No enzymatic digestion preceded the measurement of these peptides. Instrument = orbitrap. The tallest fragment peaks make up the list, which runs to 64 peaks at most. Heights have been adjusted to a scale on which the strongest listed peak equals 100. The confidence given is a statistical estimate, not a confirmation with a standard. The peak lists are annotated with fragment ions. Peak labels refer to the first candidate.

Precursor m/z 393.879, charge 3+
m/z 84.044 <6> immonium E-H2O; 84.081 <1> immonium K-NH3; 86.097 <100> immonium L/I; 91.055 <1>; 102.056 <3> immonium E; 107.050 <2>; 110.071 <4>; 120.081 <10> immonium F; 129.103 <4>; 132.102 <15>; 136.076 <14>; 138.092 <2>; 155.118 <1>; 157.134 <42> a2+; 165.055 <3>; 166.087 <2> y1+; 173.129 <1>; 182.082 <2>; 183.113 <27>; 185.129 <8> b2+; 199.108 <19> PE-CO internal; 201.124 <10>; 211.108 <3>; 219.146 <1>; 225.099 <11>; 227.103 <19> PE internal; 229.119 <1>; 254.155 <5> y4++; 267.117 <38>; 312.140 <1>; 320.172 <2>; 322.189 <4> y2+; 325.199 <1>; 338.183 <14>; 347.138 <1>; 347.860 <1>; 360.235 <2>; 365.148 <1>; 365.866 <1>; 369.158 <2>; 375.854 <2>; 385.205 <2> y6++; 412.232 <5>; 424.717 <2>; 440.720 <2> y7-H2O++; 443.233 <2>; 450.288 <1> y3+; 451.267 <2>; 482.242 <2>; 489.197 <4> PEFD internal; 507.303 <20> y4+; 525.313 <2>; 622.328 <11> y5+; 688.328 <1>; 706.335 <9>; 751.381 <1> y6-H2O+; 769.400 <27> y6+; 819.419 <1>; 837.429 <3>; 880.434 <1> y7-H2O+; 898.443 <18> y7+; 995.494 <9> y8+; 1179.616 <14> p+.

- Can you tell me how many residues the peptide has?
  Residue count: 10.

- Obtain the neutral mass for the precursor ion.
  1178.615 Da, obtained as 3 × (m/z − 1.00728).

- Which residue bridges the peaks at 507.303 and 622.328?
  The residue mass of aspartate (D) is 115.027, which matches the gap of 115.025.

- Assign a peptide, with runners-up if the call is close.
  ALPEFDGKRF
Confidence: secure